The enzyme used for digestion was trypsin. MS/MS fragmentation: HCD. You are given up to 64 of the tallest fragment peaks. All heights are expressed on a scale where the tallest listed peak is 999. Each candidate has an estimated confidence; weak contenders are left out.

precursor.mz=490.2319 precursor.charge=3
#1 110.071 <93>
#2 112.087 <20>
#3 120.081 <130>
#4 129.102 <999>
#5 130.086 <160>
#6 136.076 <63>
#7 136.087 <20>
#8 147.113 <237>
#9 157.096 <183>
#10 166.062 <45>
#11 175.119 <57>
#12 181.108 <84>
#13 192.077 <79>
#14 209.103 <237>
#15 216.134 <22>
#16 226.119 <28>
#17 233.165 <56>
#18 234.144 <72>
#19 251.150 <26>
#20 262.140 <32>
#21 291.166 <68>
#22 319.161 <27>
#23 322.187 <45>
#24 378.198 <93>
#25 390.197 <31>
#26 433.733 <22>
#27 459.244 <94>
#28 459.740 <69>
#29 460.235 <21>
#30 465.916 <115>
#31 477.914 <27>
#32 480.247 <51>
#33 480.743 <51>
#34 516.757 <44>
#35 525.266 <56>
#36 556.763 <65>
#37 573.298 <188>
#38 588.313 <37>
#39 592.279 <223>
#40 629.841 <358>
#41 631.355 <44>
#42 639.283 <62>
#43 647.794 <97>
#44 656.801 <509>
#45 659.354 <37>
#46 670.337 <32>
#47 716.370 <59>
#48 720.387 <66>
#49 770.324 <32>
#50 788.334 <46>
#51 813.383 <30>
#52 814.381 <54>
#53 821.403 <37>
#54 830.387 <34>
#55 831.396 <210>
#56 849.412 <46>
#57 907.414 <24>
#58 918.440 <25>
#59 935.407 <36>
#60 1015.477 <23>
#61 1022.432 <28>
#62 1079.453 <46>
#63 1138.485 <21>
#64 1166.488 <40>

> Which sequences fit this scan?
GVEAARDNMFSGSK [99%]

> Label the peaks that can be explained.
112.087: Imm-R-NH3, 120.081: Imm-F, 129.102: a(2), 130.086: y(1)-NH3, 147.113: y(1), 157.096: b(2), 216.134: y(2)-H2O, 234.144: y(2), 291.166: y(3), 378.198: y(4), 525.266: y(5), 556.763: y(10)²⁺, 592.279: y(11)²⁺, 639.283: y(6)-NH3, 647.794: y(12)-H2O²⁺, 656.801: y(12)²⁺, 813.383: b(8)

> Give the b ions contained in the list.
b2 and b8.

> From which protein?
Glucose-6-phosphate isomerase (Gpi, P06745, Mus musculus), residues 76 to 89; the same sequence is also encoded elsewhere (other genes: 1).

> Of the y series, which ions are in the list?
y1, y2, y3, y4, y5, y10, y11 and y12.

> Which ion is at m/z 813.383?
What appears at m/z 813.383 is b(8), namely the first 8 residues (GVEAARDN), charge 1+.